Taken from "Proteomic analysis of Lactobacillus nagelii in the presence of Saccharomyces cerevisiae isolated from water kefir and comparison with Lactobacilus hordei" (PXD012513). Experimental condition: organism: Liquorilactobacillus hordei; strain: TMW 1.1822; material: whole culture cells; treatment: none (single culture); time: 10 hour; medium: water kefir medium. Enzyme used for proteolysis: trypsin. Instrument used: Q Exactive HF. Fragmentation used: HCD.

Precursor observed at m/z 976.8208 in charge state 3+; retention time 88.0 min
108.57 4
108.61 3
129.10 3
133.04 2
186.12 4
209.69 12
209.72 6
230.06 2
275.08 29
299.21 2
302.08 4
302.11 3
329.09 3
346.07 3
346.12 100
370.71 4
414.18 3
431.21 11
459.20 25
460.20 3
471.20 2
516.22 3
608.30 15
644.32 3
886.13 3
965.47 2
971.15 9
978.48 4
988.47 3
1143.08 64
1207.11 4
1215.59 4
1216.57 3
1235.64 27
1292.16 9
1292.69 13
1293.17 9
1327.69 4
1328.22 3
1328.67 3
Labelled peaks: y6(2+) (370.71); y10 (1215.59); y10(2+) (608.30); y17(2+) (988.47); y20(2+) +PVI (1143.08); y21(2+) +K (1207.11); y22(2+) +G (1235.64); y23(2+) +I (1292.16); y24(2+) +A (1327.69); b2 +C[Carbamidomethyl]N (275.08); b3 +A (346.12); b4 +I (459.20); b5 +G (516.22); b6 +K (644.32); b3-NH3 (329.09); a1 (133.04); a4 (431.21); parent-NH3(3+) (971.15); internal-GK (186.12); internal-IGK (299.21)
Proposed sequence: C[Carbamidomethyl]NAIGKPVITATQMLDSMQENPRPTR
Conf.: fairly high
Formula: C121H206N38O40S3 | Theoretical neutral mass: 2927.4416 Da | Cleavages seen: 8 of 25 | Source protein: Pyruvate kinase (BSQ49_06445, A0A3Q8CXL4) | Species: Liquorilactobacillus hordei